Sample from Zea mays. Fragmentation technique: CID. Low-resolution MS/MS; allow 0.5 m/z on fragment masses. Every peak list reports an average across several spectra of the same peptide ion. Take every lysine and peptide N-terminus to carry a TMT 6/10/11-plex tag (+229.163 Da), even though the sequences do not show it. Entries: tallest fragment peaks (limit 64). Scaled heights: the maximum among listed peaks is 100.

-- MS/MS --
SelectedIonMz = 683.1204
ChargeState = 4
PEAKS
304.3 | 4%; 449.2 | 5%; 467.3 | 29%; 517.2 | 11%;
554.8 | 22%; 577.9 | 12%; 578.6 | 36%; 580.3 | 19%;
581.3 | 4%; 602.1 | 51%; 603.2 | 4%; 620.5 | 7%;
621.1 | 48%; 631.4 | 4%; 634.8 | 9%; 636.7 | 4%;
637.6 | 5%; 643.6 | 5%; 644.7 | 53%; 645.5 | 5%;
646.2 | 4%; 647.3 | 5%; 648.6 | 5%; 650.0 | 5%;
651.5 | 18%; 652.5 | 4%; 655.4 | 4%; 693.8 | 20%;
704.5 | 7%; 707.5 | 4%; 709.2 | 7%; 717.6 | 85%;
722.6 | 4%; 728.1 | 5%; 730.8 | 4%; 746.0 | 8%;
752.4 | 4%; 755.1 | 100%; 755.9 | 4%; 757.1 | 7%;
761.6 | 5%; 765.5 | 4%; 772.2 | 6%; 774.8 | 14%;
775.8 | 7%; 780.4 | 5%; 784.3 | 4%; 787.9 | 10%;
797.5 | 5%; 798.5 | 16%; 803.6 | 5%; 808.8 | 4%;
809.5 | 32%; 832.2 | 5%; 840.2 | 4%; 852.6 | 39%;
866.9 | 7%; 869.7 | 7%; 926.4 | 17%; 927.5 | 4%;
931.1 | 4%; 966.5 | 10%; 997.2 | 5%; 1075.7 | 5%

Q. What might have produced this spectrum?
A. HKEHLGEMGALAAGAFALYER - firm

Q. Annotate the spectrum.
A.
y2: 304.3
y3: 467.3
b10+++: 517.2
b11+++: 554.8
b12+++: 578.6
y4: 580.3
y4 13C: 581.3
b13+++: 602.1
b14+++: 621.1
b15+++: 644.7
y5: 651.5
y5 13C: 652.5
y13++: 655.4
b16+++: 693.8
b2-NH3: 707.5
b17+++: 717.6
b18+++: 755.1
b10++: 774.8
y6: 798.5
b19+++: 809.5
b20+++: 852.6
y8: 926.4
y8 13C: 927.5
b14++: 931.1
b15++: 966.5